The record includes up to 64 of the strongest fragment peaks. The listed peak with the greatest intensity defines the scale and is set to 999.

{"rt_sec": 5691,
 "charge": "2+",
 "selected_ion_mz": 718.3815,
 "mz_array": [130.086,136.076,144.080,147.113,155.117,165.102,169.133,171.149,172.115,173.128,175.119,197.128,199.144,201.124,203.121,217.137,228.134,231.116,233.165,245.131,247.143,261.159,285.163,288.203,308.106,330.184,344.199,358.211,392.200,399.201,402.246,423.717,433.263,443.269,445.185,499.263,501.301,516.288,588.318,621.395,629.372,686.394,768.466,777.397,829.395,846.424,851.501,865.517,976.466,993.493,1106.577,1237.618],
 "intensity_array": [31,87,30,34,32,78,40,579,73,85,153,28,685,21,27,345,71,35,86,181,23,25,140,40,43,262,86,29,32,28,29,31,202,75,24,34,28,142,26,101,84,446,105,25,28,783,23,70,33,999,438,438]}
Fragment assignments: {"175.119": "y1", "288.203": "y2", "402.246": "y3", "516.288": "y4", "629.372": "y5", "686.394": "y6", "846.424": "y7", "423.717": "y7++", "993.493": "y8", "1106.577": "y9", "1237.618": "y10", "199.144": "b2", "330.184": "b3", "443.269": "b4", "499.263": "y4-NH3", "829.395": "y7-NH3", "976.466": "y8-NH3", "171.149": "a2", "203.121": "int VM-CO", "217.137": "int ML-CO", "228.134": "int LN", "231.116": "int VM", "233.165": "int LF-CO", "245.131": "int ML", "261.159": "int LF", "308.106": "int FC[Carbamidomethyl]", "344.199": "int VML", "392.200": "int MLF", "399.201": "int GLNN", "445.185": "int C[Carbamidomethyl]GLN"}
Putative IDs:
1) VVMLFC[Carbamidomethyl]GLNNIR: firm
Calculated mass: 1434.7476 Da | Precursor error: +0.6 ppm | Explained intensity: 83% | Cleavages seen: 10 of 11 | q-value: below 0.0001 | Protein: aspartate--tRNA ligase (KK1_004952, A0A151TZF2) | Location: 407-418 | Precursor neutral mass: 1434.748 Da | Residues the ladder does not order: none

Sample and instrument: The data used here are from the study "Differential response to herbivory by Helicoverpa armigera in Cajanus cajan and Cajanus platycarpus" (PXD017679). organism=Cajanus cajan. Recorded for this sample: material: leaf. Protein cleavage by trypsin. Acquired on Q Exactive HF.